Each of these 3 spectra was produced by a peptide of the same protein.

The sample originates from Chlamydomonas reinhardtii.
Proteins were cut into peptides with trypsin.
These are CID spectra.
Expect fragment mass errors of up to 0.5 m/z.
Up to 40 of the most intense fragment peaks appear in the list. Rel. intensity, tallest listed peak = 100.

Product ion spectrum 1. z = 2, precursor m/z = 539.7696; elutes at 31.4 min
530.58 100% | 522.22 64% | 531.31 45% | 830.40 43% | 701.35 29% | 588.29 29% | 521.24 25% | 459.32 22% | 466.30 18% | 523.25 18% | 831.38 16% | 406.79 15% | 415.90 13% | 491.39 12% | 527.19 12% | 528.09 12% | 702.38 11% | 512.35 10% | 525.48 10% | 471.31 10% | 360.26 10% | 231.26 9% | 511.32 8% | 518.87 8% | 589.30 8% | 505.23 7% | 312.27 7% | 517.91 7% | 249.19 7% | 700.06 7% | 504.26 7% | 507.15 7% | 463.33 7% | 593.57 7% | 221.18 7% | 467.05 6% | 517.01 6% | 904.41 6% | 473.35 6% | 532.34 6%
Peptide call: FTELEFHR, 0.99
What each peak is:
| m/z | ion |
|---|---|
| 312.27 | y2 +HR |
| 459.32 | y3 +F |
| 588.29 | y4 +E |
| 701.35 | y5 +L |
| 830.40 | y6 +E |
| 415.90 | y6 2+ |
| 466.30 | y7 2+ +T |
| 249.19 | b2 +FT |
| 491.39 | b4 +EL |
| 904.41 | b7 +EFH |
| 406.79 | y6-H2O 2+ |
| 360.26 | b3-H2O |
| 473.35 | b4-H2O |
| 221.18 | a2 |
| 463.33 | a4 |
| 530.58 | prec-H2O 2+ |
| 589.30 | y4 isotope |
| 702.38 | y5 isotope |
| 831.38 | y6 isotope |

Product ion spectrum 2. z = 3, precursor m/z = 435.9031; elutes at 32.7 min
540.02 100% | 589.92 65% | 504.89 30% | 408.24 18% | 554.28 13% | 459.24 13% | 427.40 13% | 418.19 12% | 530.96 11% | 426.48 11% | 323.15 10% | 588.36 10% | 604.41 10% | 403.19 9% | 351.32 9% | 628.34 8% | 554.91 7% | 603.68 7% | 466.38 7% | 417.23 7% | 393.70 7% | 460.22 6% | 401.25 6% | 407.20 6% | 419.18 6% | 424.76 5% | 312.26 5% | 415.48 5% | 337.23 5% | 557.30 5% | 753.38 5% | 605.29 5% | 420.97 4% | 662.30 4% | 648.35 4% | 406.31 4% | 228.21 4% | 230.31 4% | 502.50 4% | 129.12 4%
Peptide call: VKFTELEFHR, 0.99
What each peak is:
| m/z | ion |
|---|---|
| 312.26 | y2 +HR |
| 459.24 | y3 +F |
| 588.36 | y4 +E |
| 466.38 | y7 2+ +TEL |
| 540.02 | y8 2+ +F |
| 403.19 | y9 3+ +K |
| 228.21 | b2 +VK |
| 530.96 | y8-H2O 2+ |

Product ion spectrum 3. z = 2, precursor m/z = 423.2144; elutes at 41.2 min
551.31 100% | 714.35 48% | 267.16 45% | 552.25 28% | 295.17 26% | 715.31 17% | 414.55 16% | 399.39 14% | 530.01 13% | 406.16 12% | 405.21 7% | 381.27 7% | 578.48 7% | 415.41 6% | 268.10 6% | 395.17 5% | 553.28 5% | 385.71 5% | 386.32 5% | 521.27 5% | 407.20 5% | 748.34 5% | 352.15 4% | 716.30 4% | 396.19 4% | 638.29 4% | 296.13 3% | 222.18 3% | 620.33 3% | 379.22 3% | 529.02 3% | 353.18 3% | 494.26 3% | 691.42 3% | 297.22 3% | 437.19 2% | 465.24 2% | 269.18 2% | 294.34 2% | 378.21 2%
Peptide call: MYGISFK, 0.99
What each peak is:
| m/z | ion |
|---|---|
| 294.34 | y2 +FK |
| 381.27 | y3 +S |
| 494.26 | y4 +I |
| 551.31 | y5 +G |
| 714.35 | y6 +Y |
| 295.17 | b2 +MY |
| 352.15 | b3 +G |
| 465.24 | b4 +I |
| 267.16 | a2 |
| 437.19 | a4 |
| 414.55 | prec-H2O 2+ |
| 715.31 | y6 isotope |

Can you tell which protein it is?
cGMP-dependent protein kinase (CPKG1, Q695H0).

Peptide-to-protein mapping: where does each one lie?
MYGISFK (182-188), VKFTELEFHR (698-707), FTELEFHR (700-707).

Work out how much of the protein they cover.
17 of 1027 residues; coverage 2%.